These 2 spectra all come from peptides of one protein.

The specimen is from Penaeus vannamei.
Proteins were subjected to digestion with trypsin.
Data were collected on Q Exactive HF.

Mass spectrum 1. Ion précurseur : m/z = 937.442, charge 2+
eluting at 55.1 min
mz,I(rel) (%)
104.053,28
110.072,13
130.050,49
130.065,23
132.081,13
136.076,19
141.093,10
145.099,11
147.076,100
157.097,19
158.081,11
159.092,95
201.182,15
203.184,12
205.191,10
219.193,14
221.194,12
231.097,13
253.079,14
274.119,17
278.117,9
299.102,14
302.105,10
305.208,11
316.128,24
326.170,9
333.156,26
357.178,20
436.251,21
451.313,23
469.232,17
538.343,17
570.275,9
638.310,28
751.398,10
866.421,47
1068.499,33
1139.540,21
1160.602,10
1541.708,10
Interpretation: (itraq8)-MSDLDAMATSVDWQ, fairly high
Peak annotations: 147.076 y1 | 333.156 y2 | 436.251 b1 | 638.310 b3 | 751.398 b4 | 866.421 b5 | 1068.499 b7 | 1139.540 b8 | 1541.708 b12 | 130.050 y1-NH3 | 316.128 y2-NH3 | 274.119 internal-AMA | 104.053 Imm-M | 159.092 Imm-W

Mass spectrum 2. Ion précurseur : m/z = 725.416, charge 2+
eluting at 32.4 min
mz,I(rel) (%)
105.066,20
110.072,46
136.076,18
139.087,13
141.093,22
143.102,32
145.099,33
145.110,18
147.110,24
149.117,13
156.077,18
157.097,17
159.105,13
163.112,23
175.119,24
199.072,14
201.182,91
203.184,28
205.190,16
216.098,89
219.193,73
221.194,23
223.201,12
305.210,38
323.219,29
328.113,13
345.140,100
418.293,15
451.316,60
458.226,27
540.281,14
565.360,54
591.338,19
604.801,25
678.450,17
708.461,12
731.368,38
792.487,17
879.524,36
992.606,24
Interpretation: SQEILSNINK(itraq8), high
Peak annotations: 451.316 y1 | 565.360 y2 | 678.450 y3 | 792.487 y4 | 879.524 y5 | 992.606 y6 | 216.098 b2 | 345.140 b3 | 458.226 b4 | 199.072 b2-NH3 | 328.113 b3-NH3 | 305.210 cleaved tag

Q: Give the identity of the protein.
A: Putative beta-tubulin (C7M84_019241, A0A423SFE4).

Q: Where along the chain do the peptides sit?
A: SQEILSNINK (476-485), MSDLDAMATSVDWQ (611-624).

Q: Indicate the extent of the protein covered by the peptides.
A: The covered part amounts to 24 of 804 residues (3%).